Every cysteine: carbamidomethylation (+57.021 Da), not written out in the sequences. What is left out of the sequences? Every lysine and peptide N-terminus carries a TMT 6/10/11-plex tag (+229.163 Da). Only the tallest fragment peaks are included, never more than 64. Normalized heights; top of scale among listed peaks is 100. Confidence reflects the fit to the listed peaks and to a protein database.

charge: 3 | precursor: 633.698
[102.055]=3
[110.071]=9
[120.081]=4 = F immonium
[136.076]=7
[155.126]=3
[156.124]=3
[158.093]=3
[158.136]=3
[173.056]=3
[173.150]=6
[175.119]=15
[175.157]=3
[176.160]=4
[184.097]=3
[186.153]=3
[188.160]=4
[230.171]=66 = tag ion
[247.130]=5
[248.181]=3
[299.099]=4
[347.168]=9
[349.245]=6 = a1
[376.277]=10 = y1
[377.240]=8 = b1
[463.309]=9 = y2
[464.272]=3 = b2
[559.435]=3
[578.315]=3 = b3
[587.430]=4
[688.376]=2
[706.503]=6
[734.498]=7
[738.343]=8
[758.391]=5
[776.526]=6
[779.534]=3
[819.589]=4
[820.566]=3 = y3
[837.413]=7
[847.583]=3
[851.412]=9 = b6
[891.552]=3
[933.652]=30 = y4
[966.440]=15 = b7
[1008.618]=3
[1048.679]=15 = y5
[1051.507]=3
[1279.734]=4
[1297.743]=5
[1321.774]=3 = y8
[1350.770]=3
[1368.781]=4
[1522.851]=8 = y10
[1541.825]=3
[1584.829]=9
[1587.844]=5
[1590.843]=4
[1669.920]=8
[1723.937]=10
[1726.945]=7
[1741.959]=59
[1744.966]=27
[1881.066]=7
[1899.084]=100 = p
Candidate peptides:
1) FSNSADDIKSK (confidence 0.99)
PTMs: only the fixed ones; Calculated monoisotopic mass: 1898.0718 Da; Explained intensity: 48%; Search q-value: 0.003; Protein match: Chromobox protein homolog 5 (CBX5, P45973); Location: 94-104; Measured neutral mass: 1898.072 Da; Specificity: one end was not made by the enzyme; Residues the ladder does not order: S4-D6

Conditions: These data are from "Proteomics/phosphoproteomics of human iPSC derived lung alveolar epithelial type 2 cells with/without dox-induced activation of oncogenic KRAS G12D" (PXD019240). The sample analysed here came from Homo sapiens. Experimental condition: strain: iPSC line with NKX2-1 GFP and SFTPC tdTomato reporters; material: iPSC-derived alveolar epithelial type 2 cells; genotype: doxycycline-inducible KRAS G12D in AAVS1; extract: whole proteome; tmt mix: doxycycline vs vehicle. Cleaved with trypsin. Note that the instrument was Q Exactive HF-X. Peaks come from MaxQuant's processed lists, in which most multiply charged fragments are given as 1+.